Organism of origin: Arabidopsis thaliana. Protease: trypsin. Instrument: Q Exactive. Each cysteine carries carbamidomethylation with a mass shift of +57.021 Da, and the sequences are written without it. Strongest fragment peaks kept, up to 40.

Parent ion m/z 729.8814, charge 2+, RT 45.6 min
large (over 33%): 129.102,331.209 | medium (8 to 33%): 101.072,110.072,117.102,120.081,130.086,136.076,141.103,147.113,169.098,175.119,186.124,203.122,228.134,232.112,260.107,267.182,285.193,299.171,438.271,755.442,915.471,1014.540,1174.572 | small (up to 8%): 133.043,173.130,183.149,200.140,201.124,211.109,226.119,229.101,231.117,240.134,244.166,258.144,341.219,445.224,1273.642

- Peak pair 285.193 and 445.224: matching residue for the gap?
  The separation is 160.031, consistent with cysteine (C) with carbamidomethylation at residue mass 160.031.

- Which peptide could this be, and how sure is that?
  GKVCVCPIVDGVR (confident)

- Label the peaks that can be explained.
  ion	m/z
y3	331.209
b2	186.124
y7	755.442
y1	175.119
y10	1174.572
y8	915.471
y9	1014.540
b2-NH3	169.098
b3	285.193
b3-H2O	267.182
C(cam) immonium	133.043
y11	1273.642
b4	445.224

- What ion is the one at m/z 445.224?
  The signal at m/z 445.224 is annotated b4: the first 4 residues (GKVC), charge 1+.

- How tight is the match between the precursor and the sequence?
  Calc. m/z 729.8814, error 0.0 ppm.